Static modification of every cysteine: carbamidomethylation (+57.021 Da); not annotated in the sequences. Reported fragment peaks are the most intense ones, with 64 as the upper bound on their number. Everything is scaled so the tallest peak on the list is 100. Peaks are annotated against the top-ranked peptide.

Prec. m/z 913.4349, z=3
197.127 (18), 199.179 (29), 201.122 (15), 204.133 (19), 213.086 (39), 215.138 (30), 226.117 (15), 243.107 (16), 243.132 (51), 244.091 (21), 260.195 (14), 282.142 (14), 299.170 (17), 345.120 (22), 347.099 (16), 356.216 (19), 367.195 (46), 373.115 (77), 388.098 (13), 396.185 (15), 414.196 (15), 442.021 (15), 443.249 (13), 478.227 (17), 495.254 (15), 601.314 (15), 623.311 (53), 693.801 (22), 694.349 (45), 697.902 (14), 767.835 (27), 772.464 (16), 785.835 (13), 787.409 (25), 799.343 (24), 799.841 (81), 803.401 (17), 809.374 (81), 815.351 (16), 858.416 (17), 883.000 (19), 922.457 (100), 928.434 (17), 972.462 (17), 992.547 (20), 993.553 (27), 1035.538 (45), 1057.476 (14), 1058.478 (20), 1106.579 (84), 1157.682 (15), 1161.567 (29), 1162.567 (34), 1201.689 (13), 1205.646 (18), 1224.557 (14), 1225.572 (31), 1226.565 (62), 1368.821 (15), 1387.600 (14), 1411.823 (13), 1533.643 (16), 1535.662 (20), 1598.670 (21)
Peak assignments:
IS internal: 201.122
y2: 204.133
a2: 215.138
QN internal: 243.107
b2: 243.132
DAG internal: 244.091
GAVA internal: 299.170
CEG internal: 347.099
b3: 356.216
y3: 367.195
y8-18^2: 396.185
b4: 443.249
y4-17: 478.227
y4: 495.254
b6: 601.314
y6: 623.311
y7: 694.349
y8: 809.374
b8: 858.416
y9: 922.457
b9: 972.462
y10: 1035.538
y11: 1106.579
y12: 1205.646
b15: 1533.643
Proposed sequence: LEISSAEQNGSCEGAVAILDAGAQYGK
Estimated probability: 0.99
Explained intensity: 47%
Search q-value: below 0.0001
Source protein: GMP synthase [glutamine-hydrolyzing] (GMPS, A0A671YAN0)
Probably co-isolated: LIPDCPAELAMM[+15.9949]YQR (2+, m/z 912.43): y6 815.351, y7 928.434, y8 1057.476, y10 1225.572

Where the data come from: Sample species: Sparus aurata. The sample: material: skin mucus; treatment: hypoxia. The protease used was trypsin. The instrument was Q Exactive.